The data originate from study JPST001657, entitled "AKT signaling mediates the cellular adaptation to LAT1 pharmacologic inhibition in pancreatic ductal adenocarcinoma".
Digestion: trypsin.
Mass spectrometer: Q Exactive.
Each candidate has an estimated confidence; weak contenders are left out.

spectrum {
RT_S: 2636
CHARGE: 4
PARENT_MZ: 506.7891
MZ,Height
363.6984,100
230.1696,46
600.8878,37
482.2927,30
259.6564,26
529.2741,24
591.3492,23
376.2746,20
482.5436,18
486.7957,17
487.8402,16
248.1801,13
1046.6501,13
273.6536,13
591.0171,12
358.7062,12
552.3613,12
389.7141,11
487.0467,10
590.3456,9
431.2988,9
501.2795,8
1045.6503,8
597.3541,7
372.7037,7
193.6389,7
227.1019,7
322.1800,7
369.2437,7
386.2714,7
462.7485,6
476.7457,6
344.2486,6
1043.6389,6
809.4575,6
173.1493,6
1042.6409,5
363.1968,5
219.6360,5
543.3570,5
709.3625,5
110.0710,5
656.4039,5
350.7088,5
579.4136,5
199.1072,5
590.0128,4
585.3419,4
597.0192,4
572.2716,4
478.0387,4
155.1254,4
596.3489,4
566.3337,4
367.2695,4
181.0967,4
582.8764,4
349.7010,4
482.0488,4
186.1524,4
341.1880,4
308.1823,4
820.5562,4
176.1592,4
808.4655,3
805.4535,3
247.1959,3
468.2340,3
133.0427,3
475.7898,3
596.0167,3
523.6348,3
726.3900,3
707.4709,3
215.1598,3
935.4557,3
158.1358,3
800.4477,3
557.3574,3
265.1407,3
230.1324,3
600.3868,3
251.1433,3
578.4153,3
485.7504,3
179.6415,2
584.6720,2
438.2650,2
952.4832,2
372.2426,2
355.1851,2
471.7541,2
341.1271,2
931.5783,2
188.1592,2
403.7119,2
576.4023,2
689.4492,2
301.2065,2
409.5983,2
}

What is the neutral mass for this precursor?
Evaluating 4 × (m/z − 1.00728) gives 2023.127 Da.

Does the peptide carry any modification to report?
Yes, the peptide has a TMT 6/10/11-plex tag on the N-terminus, carbamidomethylation on C2, phosphorylation on T4, a TMT 6/10/11-plex tag on K9 and a TMT 6/10/11-plex tag on K10.

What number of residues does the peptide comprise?
10 residues.

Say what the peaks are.
y1+ 376.2746 | y2++ 367.2695 | y3++ 431.2988 | y4++ 487.8402 | y5++ 552.3613 | y6++ 600.8878 | b1+ 386.2714 | b1++ 193.6389 | b2++ 273.6536 | b3++ 322.1800 | y5-H2O++ 543.3570 | b2-NH3+ 529.2741 | b2-NH3++ 265.1407 | b4-H3PO4+ 726.3900 | b4-H3PO4++ 363.6984 | b6-H3PO4+ 952.4832 | b6-H3PO4++ 476.7457 | prec-H3PO4++++ 482.2927 | immonium C(cam) 133.0427 | cleaved tag 230.1696 | prec-H3PO4++++ M+1 482.5436

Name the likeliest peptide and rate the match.
[TMT6plex]-RC[Carbamidomethyl]PT[Phospho]PEIQK[TMT6plex]K[TMT6plex]
Confidence: high, 99%

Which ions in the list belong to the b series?
b1, b2 and b3.